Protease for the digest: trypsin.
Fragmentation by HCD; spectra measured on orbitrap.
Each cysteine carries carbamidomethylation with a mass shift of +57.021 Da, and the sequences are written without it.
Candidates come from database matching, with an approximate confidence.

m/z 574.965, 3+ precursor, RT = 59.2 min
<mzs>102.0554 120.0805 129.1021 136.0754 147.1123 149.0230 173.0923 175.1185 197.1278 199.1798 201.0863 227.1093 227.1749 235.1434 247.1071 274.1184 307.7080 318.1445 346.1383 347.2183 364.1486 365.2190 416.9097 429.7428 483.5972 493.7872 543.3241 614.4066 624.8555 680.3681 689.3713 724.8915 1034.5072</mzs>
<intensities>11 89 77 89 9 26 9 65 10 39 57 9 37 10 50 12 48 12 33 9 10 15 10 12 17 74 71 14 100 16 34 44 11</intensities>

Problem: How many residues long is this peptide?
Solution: The peptide is 14 residues long.

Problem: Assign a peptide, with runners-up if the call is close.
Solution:
1) (pyro)-QYAEYVKEDVAIRR | 0.99

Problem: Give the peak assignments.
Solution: y1+ 175.1185; y5+ 614.4066; y5++ 307.7080; y6++ 365.2190; y7++ 429.7428; y8++ 493.7872; y9++ 543.3241; y10++ 624.8555; y11++ 689.3713; y12++ 724.8915; y12+++ 483.5972; b3+ 346.1383; y11-H2O++ 680.3681; a2+ 247.1071; a3+ 318.1445; internal AE-CO 173.0923; internal AE 201.0863; internal YAE 364.1486; immonium E 102.0554; immonium Y 136.0754